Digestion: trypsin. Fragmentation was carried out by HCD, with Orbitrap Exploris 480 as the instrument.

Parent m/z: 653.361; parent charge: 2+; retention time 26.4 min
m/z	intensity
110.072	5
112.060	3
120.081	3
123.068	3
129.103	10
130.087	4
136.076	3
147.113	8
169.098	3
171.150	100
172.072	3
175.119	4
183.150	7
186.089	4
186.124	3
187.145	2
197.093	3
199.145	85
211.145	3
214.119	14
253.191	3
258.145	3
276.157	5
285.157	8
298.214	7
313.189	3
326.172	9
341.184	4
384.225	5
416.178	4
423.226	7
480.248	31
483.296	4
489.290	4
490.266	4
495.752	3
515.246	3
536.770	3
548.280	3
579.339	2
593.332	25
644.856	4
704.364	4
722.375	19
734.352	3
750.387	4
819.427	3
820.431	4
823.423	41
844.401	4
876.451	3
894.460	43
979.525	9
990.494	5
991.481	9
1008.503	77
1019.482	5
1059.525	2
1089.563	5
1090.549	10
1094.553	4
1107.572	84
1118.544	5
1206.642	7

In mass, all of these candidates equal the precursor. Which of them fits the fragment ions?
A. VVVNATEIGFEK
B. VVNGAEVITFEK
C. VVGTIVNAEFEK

A: VVVNATEIGFEK. Matches (b and y ions) = 14 for A, 7 for B and 6 for C.

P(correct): 0.99
Fragment matches: 120.08 = immonium F | 129.10 = y1-H2O | 130.09 = y1-NH3 | 147.11 = y1 | 171.15 = a2 | 186.09 = internal NA | 186.12 = internal VN-CO | 199.15 = b2 | 214.12 = internal VN | 258.15 = y2-H2O | 276.16 = y2 | 285.16 = internal VNA | 298.21 = b3 | 313.19 = internal VVN | 384.23 = internal VVNA | 416.18 = internal NATE | 423.23 = y3 | 480.25 = y4 | 483.30 = b5 | 495.75 = y9-H2O++ | 593.33 = y5 | 704.36 = y6-H2O | 722.38 = y6 | 823.42 = y7 | 876.45 = y8-H2O | 894.46 = y8 | 990.49 = y9-H2O | 991.48 = y9-NH3 | 1008.50 = y9 | 1089.56 = y10-H2O | 1090.55 = y10-NH3 | 1107.57 = y10 | 1206.64 = y11